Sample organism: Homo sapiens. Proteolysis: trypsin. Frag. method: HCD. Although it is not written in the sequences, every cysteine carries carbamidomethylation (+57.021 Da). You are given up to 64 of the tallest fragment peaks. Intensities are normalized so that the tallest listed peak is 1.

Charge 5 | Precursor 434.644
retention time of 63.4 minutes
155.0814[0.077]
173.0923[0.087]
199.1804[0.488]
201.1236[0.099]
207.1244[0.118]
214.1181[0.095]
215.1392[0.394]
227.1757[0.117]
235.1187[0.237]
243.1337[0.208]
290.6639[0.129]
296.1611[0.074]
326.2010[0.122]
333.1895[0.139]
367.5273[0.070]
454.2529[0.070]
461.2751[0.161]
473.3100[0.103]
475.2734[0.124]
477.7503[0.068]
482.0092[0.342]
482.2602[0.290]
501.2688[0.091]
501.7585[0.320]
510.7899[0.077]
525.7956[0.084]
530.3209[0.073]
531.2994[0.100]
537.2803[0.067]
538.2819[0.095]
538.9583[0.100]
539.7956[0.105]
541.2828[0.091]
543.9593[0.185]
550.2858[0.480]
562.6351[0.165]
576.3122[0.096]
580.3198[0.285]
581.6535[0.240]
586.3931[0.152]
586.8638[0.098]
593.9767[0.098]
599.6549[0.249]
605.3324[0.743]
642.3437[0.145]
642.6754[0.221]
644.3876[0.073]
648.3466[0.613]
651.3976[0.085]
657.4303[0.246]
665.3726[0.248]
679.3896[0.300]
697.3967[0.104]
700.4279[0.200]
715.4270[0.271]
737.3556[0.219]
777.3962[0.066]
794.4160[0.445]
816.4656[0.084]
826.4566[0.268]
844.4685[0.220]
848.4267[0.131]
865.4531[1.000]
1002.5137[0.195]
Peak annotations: [(665.3726, "y5"), (333.1895, "y5++"), (794.4160, "y6 +E"), (865.4531, "y7 +A"), (1002.5137, "y8 +H"), (501.7585, "y8++"), (550.2858, "y9++ +P"), (501.2688, "y12+++ +RVF"), (543.9593, "y13+++ +Q"), (581.6535, "y14+++ +L"), (605.3324, "y15+++ +A"), (648.3466, "y16+++ +E"), (227.1757, "b2 +IL"), (826.4566, "b14++"), (173.0923, "y3-NH3++"), (777.3962, "y6-NH3"), (848.4267, "y7-NH3"), (541.2828, "y9-H2O++"), (679.3896, "b12-H2O++"), (199.1804, "a2"), (207.1244, "PH-CO internal"), (215.1392, "LE-CO internal"), (235.1187, "PH internal"), (243.1337, "LE internal")]
Best candidate: ILEALQRVFPHAEFRTNK
Probability: 99%
Modifications: none | Calculated monoisotopic mass: 2168.1855 Da | Cleavages seen: 11 of 17 | Protein match: ATPase family AAA domain-containing protein 2 (ATAD2, Q6PL18) | Position in protein: 716-733 | Species: Homo sapiens | Measured neutral mass: 2168.184 Da | Stretches of unproven order: R7-F9, R15-K18